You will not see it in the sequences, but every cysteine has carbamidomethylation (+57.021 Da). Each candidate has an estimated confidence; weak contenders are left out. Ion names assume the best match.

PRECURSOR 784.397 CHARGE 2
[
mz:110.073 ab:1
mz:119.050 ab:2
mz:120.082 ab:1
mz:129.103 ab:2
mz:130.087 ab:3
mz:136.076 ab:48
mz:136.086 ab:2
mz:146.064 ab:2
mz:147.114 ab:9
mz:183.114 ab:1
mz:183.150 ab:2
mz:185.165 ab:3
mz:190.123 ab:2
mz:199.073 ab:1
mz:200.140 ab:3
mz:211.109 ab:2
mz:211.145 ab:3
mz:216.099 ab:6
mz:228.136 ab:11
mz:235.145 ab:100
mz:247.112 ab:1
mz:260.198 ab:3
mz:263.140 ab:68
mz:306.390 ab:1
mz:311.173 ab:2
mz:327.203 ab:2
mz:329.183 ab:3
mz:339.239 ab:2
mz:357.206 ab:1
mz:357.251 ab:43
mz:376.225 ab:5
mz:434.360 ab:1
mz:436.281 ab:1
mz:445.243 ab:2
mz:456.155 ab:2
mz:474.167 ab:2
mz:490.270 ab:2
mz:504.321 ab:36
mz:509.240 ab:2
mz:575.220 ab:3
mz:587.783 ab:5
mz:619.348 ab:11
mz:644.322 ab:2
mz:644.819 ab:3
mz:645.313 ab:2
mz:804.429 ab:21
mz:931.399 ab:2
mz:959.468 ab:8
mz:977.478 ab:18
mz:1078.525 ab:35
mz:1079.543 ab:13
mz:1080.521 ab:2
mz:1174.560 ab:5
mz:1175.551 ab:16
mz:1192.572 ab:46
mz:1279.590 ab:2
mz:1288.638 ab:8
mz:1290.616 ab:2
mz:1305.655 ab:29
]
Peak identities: [(147.114, "y1"), (260.198, "y2"), (357.251, "y3"), (504.321, "y4"), (619.348, "y5"), (1078.525, "y9"), (1192.572, "y10"), (1305.655, "y11"), (263.140, "b2"), (376.225, "b3"), (490.270, "b4"), (129.103, "y1-18"), (130.087, "y1-17"), (339.239, "y3-18"), (1174.560, "y10-18"), (1175.551, "y10-17"), (587.783, "y10-18^2"), (1288.638, "y11-17"), (644.322, "y11-18^2"), (644.819, "y11-17^2"), (235.145, "a2"), (183.150, "int. PL-28"), (200.140, "int. IN-28"), (211.145, "int. PL"), (228.136, "int. IN"), (327.203, "int. VIN"), (120.082, "immonium F"), (136.076, "immonium Y")]
Interpretation: YVINLCGQ[+0.9840]DFPLK (prob. 50%); alternatively YVINLCGQ[+0.9840]DFPIK (prob. 50%)
The sequence fits with Ile and with Leu.

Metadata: Species of origin: Homo sapiens. Proteins were proteolysed with trypsin. Precursors were fragmented using HCD.